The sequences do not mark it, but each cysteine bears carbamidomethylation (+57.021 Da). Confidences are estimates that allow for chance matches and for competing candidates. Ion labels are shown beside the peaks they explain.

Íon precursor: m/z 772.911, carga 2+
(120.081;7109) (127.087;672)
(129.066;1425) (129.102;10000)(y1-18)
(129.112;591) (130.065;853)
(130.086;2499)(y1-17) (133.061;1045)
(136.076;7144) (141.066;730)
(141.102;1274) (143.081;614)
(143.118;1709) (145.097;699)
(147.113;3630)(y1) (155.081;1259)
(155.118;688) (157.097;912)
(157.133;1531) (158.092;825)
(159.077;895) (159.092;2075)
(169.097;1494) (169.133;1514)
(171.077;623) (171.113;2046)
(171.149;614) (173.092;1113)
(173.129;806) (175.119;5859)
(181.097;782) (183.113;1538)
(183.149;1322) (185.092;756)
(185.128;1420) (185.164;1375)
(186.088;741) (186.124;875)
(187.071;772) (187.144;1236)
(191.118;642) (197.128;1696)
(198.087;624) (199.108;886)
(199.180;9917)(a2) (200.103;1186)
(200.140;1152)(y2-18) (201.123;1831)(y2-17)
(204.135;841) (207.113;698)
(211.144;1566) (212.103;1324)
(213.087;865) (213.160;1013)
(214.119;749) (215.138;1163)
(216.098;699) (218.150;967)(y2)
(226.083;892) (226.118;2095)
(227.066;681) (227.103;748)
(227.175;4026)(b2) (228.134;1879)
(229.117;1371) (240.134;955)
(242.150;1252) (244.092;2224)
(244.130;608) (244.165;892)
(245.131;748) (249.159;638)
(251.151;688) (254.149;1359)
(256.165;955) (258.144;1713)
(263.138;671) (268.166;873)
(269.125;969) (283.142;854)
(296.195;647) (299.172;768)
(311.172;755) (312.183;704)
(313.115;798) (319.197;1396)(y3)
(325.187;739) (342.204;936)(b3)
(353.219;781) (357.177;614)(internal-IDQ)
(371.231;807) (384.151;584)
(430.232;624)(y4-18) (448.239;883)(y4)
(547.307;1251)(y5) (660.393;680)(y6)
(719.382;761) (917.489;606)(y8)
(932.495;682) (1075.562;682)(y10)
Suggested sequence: LIDQSAQEIVETAK
Confidence in the match: 99%
PTMs: none
Molecular formula: C66H113N17O25
Share of listed intensity explained: 29%
Backbone bonds with an ion: 10 of 13
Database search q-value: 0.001

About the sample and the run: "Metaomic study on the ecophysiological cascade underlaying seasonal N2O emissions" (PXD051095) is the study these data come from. The enzyme used for digestion was trypsin. Mass spectrometer Q Exactive Plus, fragmentation HCD.